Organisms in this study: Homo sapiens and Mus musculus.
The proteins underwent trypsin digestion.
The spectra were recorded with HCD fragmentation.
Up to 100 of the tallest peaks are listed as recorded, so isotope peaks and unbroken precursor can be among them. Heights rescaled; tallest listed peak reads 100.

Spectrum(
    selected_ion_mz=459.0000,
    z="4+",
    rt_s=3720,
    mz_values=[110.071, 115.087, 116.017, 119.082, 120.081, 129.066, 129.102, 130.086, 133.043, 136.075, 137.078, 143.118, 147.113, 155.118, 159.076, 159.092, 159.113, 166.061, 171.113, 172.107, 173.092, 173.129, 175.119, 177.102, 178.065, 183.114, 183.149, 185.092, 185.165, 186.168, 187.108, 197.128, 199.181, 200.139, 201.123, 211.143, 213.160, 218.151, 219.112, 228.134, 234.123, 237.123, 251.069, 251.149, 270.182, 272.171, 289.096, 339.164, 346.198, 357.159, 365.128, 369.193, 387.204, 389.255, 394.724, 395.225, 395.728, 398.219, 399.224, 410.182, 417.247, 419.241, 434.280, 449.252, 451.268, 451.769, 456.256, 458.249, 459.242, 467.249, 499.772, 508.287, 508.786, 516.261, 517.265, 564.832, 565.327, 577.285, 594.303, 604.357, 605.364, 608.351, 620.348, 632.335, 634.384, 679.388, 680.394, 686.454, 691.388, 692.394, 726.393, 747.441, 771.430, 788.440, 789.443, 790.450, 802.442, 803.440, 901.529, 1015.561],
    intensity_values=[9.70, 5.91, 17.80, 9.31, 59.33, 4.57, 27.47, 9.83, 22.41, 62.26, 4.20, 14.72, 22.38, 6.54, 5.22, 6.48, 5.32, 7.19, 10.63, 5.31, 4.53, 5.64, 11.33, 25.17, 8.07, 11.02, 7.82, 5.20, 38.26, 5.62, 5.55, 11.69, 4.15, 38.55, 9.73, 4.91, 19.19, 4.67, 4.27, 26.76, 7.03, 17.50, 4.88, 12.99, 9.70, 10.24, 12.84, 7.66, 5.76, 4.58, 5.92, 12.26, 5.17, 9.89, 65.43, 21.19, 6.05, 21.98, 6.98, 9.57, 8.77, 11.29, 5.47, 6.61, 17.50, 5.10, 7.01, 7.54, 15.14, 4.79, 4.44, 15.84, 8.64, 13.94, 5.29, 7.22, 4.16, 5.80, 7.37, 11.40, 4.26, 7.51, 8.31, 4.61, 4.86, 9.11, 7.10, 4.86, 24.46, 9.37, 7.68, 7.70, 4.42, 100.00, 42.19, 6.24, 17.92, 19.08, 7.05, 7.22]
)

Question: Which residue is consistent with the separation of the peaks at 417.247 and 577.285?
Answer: Gap 160.038: cysteine (C) with carbamidomethylation, residue mass 160.031.

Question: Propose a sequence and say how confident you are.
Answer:
  VLGFC(+57.02)QLNLPSGKFPR, very high

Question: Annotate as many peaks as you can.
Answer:
120.08 → imm(F)
133.04 → imm(C(cam))
175.12 → y1
183.11 → y4+++
185.17 → a2
186.17 → a2 iso1
213.16 → b2
270.18 → b3
272.17 → y2
346.20 → y6++
365.13 → internal-GFC(+57.02)
389.26 → a4
394.72 → y7++
395.23 → y7++ iso1
395.73 → y7++ iso2
417.25 → b4
419.24 → y3
451.27 → y8++
451.77 → y8++ iso1
499.77 → y9-NH3++
508.29 → y9++
508.79 → y9++ iso1
564.83 → y10++
577.29 → b5
604.36 → y5
605.36 → y5 iso1
620.35 → y11-NH3++
691.39 → y6
692.39 → y6 iso1
788.44 → y7
789.44 → y7 iso1
790.45 → y7 iso2
901.53 → y8
1015.56 → y9

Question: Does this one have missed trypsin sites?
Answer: Number missed: 1, directly after K13.